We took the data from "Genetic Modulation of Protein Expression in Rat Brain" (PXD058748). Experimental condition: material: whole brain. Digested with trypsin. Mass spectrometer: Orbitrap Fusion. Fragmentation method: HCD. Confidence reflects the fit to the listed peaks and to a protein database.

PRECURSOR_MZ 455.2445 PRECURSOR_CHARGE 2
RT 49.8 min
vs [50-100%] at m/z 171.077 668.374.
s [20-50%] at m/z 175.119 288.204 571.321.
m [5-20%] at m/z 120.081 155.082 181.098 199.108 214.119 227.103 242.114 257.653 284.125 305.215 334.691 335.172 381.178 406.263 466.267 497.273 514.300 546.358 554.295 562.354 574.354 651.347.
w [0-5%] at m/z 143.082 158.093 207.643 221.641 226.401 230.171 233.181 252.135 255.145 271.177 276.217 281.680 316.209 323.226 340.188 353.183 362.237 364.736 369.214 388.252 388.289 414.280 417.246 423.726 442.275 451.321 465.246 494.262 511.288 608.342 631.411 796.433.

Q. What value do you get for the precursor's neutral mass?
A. First m/z − 1.00728, then × 2: 908.474 Da.

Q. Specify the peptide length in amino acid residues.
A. 9 residues.

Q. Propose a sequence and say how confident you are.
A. [+42.0106]-AGAPGPEIR, very strong, 99%

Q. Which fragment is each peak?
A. 143.082 a2, 155.082 int PG, 158.093 y1-NH3, 171.077 b2, 175.119 y1, 199.108 int PE-CO, 214.119 a3, 227.103 int PE, 242.114 b3, 252.135 int PGP, 257.653 y4++, 271.177 y2-NH3, 284.125 int GPE, 288.204 y2, 334.691 y6++, 340.188 int PEI, 381.178 int PGPE, 417.246 y3, 494.262 int PGPEI, 497.273 y4-NH3, 514.300 y4, 554.295 y5-NH3, 571.321 y5, 651.347 y6-NH3, 668.374 y6, 796.433 y8